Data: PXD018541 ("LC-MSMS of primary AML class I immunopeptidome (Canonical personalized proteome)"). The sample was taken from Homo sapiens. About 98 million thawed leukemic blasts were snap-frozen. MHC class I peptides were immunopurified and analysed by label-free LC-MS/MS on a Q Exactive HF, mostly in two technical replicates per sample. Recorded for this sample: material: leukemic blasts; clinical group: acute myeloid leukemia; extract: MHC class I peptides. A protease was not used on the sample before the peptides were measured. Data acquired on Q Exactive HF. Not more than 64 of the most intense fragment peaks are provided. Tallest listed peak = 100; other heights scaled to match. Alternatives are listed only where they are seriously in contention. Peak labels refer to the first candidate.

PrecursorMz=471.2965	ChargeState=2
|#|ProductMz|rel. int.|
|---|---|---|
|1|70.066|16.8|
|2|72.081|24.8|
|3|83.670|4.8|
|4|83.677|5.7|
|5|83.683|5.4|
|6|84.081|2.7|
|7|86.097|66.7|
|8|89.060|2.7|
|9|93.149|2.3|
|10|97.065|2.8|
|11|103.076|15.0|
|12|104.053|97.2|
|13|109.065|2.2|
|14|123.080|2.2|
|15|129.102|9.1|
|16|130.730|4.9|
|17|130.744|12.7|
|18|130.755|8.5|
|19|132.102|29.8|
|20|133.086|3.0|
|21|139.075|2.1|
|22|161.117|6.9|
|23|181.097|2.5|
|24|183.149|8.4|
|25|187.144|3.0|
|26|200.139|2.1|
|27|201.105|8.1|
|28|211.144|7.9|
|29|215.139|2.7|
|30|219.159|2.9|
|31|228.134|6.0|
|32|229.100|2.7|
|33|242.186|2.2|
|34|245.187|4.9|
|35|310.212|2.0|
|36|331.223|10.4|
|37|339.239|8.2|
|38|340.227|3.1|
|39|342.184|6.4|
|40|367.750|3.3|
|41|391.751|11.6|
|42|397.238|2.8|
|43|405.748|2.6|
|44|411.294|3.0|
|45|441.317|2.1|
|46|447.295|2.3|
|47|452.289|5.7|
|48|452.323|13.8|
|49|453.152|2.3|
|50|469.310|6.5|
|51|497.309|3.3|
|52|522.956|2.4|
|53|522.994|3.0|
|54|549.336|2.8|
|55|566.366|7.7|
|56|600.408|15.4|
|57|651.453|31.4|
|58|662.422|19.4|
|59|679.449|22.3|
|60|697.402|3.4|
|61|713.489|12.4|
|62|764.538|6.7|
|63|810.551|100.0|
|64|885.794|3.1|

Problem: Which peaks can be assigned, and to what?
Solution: 70.07 is immonium P; 84.08 is immonium K-NH3; 86.10 is immonium L/I; 104.05 is immonium M; 132.10 is y(1)+; 183.15 is int PI-CO; 200.14 is int IN-CO; 201.11 is a(2)+; 211.14 is int PI; 228.13 is int IN; 229.10 is b(2)+; 242.19 is int IK; 245.19 is y(2)+; 339.24 is int PIK; 342.18 is b(3)+; 397.24 is b(7)-NH3++; 405.75 is b(7)++; 452.32 is int PIKI; 469.31 is int IKIN; 566.37 is int PIKIN; 600.41 is y(5)+; 679.45 is int PIKINL; 697.40 is b(6)+; 713.49 is y(6)+; 810.55 is y(7)+

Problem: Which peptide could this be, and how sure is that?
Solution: MPIKINLI
Probability correct: 98%

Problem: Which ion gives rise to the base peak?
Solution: The ion at m/z 810.551 is y(7)+, corresponding to the last 7 residues (PIKINLI), charge 1+.

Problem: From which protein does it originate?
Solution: Eukaryotic translation initiation factor 2 subunit 1 (EIF2S1, P05198), residues 223 to 230.

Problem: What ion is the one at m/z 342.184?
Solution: The m/z 342.184 peak is b(3)+, meaning the first 3 residues (MPI), charge 1+.